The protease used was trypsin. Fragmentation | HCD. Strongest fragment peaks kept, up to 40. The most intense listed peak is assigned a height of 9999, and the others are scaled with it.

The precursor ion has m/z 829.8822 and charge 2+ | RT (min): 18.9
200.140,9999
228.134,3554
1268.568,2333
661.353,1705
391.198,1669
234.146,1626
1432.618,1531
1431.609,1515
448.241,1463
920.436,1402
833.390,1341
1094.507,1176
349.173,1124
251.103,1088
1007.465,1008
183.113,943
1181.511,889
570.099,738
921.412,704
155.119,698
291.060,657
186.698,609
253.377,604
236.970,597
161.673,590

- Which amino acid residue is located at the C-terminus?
  Lysine, written K.

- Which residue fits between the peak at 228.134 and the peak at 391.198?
  The gap equals 163.064 and corresponds to tyrosine (Y), which has a residue mass of 163.063.

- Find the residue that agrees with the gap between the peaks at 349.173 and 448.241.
  Measured gap 99.068 versus residue mass 99.068: a match to valine (V).

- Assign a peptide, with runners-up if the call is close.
  1. NIYSSSSSGN(deam)NVVDSK, 95%

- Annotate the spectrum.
  y2 (234.146) | y3 (349.173) | y4 (448.241) | y6 (661.353) | y8 (833.390) | y9 (920.436) | y10 (1007.465) | y11 (1094.507) | y12 (1181.511) | y13 (1268.568) | y14 (1431.609) | b2 (228.134) | b3 (391.198) | a2 (200.140) | internal YS (251.103) | y14 isotope (1432.618)

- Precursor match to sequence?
  The mass error is +4.1 ppm, as the calculated m/z is 829.8788.

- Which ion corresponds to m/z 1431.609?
  The signal at m/z 1431.609 is annotated y14: the last 14 residues (YSSSSSGNNVVDSK), charge 1+.

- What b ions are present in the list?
  b2 and b3.

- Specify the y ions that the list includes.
  y2, y3, y4, y6, y8, y9, y10, y11, y12, y13 and y14.